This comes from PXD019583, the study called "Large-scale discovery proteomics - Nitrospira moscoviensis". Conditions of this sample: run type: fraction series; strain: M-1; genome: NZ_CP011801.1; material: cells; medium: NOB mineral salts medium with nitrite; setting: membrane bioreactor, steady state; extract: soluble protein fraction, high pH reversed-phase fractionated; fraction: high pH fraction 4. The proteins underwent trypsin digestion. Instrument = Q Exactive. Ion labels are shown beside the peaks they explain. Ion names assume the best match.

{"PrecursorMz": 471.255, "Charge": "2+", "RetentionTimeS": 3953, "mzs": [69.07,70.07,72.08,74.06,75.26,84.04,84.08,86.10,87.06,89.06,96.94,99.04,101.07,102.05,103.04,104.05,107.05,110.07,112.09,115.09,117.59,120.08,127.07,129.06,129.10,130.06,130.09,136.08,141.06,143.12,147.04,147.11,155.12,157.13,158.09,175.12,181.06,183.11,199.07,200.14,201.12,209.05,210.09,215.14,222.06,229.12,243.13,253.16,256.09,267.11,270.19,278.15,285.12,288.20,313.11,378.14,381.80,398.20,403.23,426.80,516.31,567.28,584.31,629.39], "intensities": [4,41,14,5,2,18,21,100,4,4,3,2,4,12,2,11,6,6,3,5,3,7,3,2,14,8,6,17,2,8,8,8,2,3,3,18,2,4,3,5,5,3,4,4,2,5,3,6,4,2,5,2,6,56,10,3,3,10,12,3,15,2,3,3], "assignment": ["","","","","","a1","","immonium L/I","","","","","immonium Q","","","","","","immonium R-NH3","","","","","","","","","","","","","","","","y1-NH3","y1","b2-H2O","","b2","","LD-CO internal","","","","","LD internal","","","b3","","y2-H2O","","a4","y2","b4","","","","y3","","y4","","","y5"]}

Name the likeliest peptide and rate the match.
(pyro)-QSGGILDIR
How sure: 99%

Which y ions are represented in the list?
y1, y2, y3, y4 and y5.

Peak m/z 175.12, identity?
m/z 175.12 is identified as y1, representing the last residue (R), charge 1+.

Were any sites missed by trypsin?
No.